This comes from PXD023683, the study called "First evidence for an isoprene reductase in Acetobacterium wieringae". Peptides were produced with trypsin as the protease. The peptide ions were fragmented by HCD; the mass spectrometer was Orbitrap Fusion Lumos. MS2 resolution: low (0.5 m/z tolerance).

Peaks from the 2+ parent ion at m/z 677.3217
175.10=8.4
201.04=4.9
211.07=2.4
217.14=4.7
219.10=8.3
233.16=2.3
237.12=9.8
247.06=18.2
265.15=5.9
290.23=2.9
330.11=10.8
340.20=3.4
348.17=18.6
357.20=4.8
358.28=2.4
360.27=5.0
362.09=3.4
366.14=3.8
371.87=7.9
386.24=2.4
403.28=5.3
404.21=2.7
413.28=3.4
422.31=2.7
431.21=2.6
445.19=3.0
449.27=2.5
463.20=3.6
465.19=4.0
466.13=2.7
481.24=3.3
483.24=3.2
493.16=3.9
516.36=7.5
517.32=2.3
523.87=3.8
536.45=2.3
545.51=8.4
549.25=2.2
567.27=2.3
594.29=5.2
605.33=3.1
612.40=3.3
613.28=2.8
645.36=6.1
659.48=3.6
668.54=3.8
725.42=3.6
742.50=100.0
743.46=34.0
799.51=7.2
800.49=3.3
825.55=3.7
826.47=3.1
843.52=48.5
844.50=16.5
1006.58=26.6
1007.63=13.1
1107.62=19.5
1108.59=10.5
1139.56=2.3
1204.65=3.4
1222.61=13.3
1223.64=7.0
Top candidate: MDTYTPELLDR
How sure: 0.99
Alternative assignments: -
Formula: C58H92N14O21S
Bonds covered: 10 of 10
Precursor neutral mass: 1352.629 Da
Stretches of unproven order: none
Assignments:
* 175.10 = y1
* 219.10 = a2
* 247.06 = b2
* 290.23 = y2
* 330.11 = b3-H2O
* 348.17 = b3
* 371.87 = y6^2
* 386.24 = y3-NH3
* 403.28 = y3
* 422.31 = y7^2
* 483.24 = a4
* 493.16 = b4-H2O
* 516.36 = y4
* 517.32 = y4 M+1
* 545.51 = y9-H2O^2
* 594.29 = b5-H2O
* 645.36 = y5
* 725.42 = y6-NH3
* 742.50 = y6
* 743.46 = y6 M+1
* 825.55 = y7-H2O
* 843.52 = y7
* 844.50 = y7 M+1
* 1006.58 = y8
* 1007.63 = y8 M+1
* 1107.62 = y9
* 1108.59 = y9 M+1
* 1204.65 = y10-H2O
* 1222.61 = y10
* 1223.64 = y10 M+1